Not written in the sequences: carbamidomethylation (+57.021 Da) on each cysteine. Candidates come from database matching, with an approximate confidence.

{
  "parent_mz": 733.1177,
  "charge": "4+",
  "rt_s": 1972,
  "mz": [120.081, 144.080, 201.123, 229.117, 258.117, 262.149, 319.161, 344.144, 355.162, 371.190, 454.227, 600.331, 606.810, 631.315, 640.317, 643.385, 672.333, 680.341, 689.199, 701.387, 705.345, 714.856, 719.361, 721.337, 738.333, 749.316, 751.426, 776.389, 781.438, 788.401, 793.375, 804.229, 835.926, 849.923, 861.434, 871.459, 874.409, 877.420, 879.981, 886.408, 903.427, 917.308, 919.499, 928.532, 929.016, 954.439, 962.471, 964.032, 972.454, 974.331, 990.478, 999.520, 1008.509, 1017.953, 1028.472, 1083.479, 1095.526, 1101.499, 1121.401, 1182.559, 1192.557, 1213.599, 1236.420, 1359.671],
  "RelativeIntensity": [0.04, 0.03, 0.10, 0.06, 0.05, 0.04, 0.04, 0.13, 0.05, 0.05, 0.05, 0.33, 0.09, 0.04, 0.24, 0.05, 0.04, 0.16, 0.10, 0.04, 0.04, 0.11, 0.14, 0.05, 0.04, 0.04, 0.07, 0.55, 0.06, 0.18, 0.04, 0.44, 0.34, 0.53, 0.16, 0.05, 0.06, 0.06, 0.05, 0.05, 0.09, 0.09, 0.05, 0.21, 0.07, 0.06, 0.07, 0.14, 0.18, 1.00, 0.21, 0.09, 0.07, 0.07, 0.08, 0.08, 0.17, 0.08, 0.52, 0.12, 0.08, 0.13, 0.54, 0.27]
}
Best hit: LEQLDKPIESHFNFIQSDSTPQEVK, 90%
PTMs: none
Molecular formula: C130H201N33O44
Precursor mass error: -3.0 ppm
Source protein: Peroxin-3 (PPAR00522_LOCUS14309, A0A7S0V7Y1)
Protein positions: 47-71
Peaks accounted for: 600.331: y5, 701.387: y6, 788.401: y7, 903.427: y8, 990.478: y9, 371.190: b3, 719.361: b12^2, 776.389: b13^2, 849.923: b14^2, 886.408: y8-NH3, 972.454: y9-H2O, 1101.499: y10-NH3, 1213.599: y11-H2O, 355.162: int(PQE), 454.227: int(PQEV), 120.081: immonium F

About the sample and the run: The analysed material came from Polytomella sp. SAG 198.80. Sample details: strain: SAG 198.80; material: cells; medium: HBP medium with butyrate (1 gC/L); time: exponential growth phase. Enzyme used for proteolysis: trypsin. What were the spectra measured on? Q Exactive HF.